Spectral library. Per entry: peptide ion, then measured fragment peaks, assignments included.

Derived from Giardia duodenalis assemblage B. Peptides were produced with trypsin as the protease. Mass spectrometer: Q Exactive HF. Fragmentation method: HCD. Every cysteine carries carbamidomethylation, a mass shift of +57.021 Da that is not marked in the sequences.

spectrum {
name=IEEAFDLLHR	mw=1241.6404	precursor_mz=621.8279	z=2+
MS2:
(86.097 100%) <Imm-L/I>|(101.071 6%)|(102.055 7%) <Imm-E>|(110.071 7%) <Imm-H>|(120.081 18%) <Imm-F>|(129.102 10%)|(136.076 8%)|(147.113 8%)
(175.119 26%) <y1>|(215.139 75%) <a2>|(216.049 9%)|(216.075 15%)|(218.059 8%)|(228.098 7%)|(228.134 13%)|(243.134 60%) <b2>
(248.160 5%)|(259.093 9%) <int EE>|(302.321 8%)|(312.177 17%) <y2>|(330.130 6%) <int EEA>|(345.212 28%)|(372.175 20%) <b3>|(425.263 13%) <y3>
(436.241 5%) <y7^2>|(476.254 6%)|(491.757 12%) <y8-H2O^2>|(500.764 11%) <y8^2>|(538.346 27%) <y4>|(556.281 15%) <y9-H2O^2>|(565.285 10%) <y9^2>|(653.373 27%) <y5>
(776.377 5%)|(800.442 36%) <y6>|(871.479 37%) <y7>|(901.477 6%)|(923.436 5%)|(982.502 7%) <y8-H2O>|(1000.519 60%) <y8>|(1129.569 16%) <y9>
}
Confidence: 99%

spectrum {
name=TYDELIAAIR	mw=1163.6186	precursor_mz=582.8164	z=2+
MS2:
(84.045 8%) <Imm-E-H2O>|(84.081 10%)|(86.097 66%) <Imm-L/I>|(101.071 10%)|(102.055 7%) <Imm-E>|(104.053 5%)|(110.072 20%)|(120.081 21%)
(129.102 14%)|(136.076 31%) <Imm-Y>|(147.113 7%)|(157.097 10%)|(157.133 5%)|(169.097 10%)|(175.119 22%) <y1>|(183.149 6%)
(187.144 9%)|(199.180 5%)|(211.144 7%)|(221.129 9%)|(233.164 6%)|(237.123 100%) <a2>|(245.077 8%) <int DE>|(265.118 14%) <b2>
(279.096 5%) <int YD>|(282.181 7%)|(358.160 5%) <int DEL>|(359.239 7%) <y3>|(380.145 11%) <b3>|(430.277 26%) <y4>|(509.186 5%) <b4>|(523.263 5%)
(543.362 28%) <y5>|(656.446 21%) <y6>|(716.907 5%)|(769.396 9%)|(785.490 19%) <y7>|(882.486 6%)|(900.515 60%) <y8>|(953.531 5%)
}
Confidence: 99%

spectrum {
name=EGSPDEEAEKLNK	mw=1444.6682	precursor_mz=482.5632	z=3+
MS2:
(102.055 20%) <a1>|(129.102 59%) <y1-H2O>|(130.087 14%) <y1-NH3>|(141.066 7%)|(147.113 21%) <y1>|(157.097 7%) <int SP-CO>|(169.061 21%) <b2-H2O>|(185.092 15%) <int SP>
(210.087 9%)|(213.087 33%) <int PD>|(216.134 14%)|(216.160 10%)|(217.082 9%) <int DE-CO>|(228.098 12%)|(245.076 15%) <int DE>|(256.092 15%) <b3-H2O>
(261.155 15%) <y2>|(302.332 10%)|(307.140 21%)|(342.129 10%) <int PDE>|(351.710 7%) <y6^2>|(374.238 14%) <y3>|(385.526 11%)|(391.531 100%) <y10^3>
(407.227 12%) <y7-H2O^2>|(420.542 6%) <y11^3>|(470.555 9%)|(471.171 9%) <int PDEE>|(471.748 14%) <y8-H2O^2>|(480.753 11%) <y8^2>|(502.336 14%) <y4>|(538.267 42%) <y9^2>
(577.784 7%) <y10-H2O^2>|(578.285 7%) <y10-NH3^2>|(586.792 55%) <y10^2>|(631.374 10%) <y5>|(702.429 12%)|(831.452 13%) <y7>|(960.497 10%) <y8>|(1075.530 12%) <y9>
}
Confidence: 99%